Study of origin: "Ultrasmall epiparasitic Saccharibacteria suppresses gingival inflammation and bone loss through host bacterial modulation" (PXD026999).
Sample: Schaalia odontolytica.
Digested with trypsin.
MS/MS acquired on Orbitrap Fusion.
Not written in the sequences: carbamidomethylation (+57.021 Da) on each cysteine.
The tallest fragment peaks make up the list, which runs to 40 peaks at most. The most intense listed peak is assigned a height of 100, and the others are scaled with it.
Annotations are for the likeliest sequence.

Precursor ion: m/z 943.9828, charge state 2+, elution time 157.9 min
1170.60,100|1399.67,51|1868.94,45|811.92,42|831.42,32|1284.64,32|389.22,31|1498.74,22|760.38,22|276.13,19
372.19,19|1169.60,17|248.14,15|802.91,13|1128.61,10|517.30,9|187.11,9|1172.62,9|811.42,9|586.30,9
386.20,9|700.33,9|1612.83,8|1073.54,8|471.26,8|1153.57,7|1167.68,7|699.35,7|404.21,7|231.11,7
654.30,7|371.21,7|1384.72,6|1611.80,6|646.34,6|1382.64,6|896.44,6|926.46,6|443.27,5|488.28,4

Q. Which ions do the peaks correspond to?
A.
mz,ion
1170.60,y10
1399.67,y12
831.42,y7
1284.64,y11
389.22,b3
1498.74,y13
760.38,y6
276.13,b2
372.19,b3-NH3
248.14,a2
517.30,y4
386.20,y3-H2O
700.33,y12(2+)
1073.54,y9
471.26,b4-NH3
1153.57,y10-NH3
699.35,b6-H2O
404.21,y3
654.30,int PELANE
371.21,b3-H2O
646.34,y5
1382.64,y12-NH3
488.28,b4

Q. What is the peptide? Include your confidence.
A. QFLVDNPELANEIEQK
Match probability: 99%

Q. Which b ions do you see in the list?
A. b2, b3 and b4.